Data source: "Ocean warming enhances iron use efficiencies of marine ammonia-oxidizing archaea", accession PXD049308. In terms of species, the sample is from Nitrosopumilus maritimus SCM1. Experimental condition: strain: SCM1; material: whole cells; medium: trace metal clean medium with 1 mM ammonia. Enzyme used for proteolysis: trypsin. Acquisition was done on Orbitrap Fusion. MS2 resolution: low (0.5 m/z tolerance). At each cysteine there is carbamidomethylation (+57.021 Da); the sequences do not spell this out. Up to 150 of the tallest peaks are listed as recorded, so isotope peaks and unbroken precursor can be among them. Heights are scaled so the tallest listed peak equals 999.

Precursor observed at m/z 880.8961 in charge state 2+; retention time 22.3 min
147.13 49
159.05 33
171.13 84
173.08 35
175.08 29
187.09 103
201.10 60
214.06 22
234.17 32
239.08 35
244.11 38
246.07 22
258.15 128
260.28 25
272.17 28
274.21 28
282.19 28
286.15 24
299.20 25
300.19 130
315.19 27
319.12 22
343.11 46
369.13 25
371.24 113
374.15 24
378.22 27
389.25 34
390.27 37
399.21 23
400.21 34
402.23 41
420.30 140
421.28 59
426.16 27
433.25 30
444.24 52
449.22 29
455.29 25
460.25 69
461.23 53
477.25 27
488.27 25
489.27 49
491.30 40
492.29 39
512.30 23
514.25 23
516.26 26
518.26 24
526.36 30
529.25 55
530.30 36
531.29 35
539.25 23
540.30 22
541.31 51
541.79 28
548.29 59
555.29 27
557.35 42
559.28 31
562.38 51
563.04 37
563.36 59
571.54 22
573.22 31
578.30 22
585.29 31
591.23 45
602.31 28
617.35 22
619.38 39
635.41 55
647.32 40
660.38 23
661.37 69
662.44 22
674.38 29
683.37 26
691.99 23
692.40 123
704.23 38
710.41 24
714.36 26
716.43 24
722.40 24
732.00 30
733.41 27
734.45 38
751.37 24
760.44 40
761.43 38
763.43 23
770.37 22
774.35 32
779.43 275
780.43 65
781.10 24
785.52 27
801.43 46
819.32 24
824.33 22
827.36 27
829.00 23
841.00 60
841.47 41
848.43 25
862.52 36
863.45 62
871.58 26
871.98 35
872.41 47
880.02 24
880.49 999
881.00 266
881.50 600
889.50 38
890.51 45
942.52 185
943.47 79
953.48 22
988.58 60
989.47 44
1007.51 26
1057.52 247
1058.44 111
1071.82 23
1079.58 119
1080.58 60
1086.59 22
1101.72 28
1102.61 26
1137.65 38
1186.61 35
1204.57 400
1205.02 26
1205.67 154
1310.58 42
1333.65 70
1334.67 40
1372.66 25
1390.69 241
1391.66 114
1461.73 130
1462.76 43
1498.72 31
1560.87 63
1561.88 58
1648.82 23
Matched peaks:
* 147.13 = y1 +K
* 260.28 = y2 +L
* 420.30 = y3 +C
* 548.29 = y4 +Q
* 635.41 = y5 +S
* 692.40 = y6 +G
* 779.43 = y7 +S
* 942.52 = y8 +Y
* 1057.52 = y9 +D
* 1204.57 = y10 +F
* 1333.65 = y11 +E
* 1390.69 = y12 +G
* 1461.73 = y13 +A
* 171.13 = b2 +IG
* 300.19 = b3 +E
* 371.24 = b4 +A
* 557.35 = b6 +GE
* 819.32 = b8 +FD
* 402.23 = y3-18
* 617.35 = y5-18
* 674.38 = y6-18
* 1186.61 = y10-18
* 1372.66 = y12-18
* 282.19 = b3-18
* 539.25 = b6-18
* 801.43 = b8-18
* 272.17 = a3
* 400.21 = a5
* 871.98 = precursor-18^2+
* 780.43 = y7 M+1
* 943.47 = y8 M+1
* 1058.44 = y9 M+1
* 1334.67 = y11 M+1
* 1391.66 = y12 M+1
* 1462.76 = y13 M+1
Suggested sequence: IGEAGEFDYSGSQCLK
Certainty: 99%
Could also be: -
Modified residues: only the fixed ones
Chemical formula: C75H113N19O28S
Theoretical neutral mass: 1759.7723 Da
Matched intensity: 35%
Backbone bonds with an ion: 14 of 15
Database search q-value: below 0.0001
Observed mass: 1759.778 Da
Stretches of unproven order: I1-G2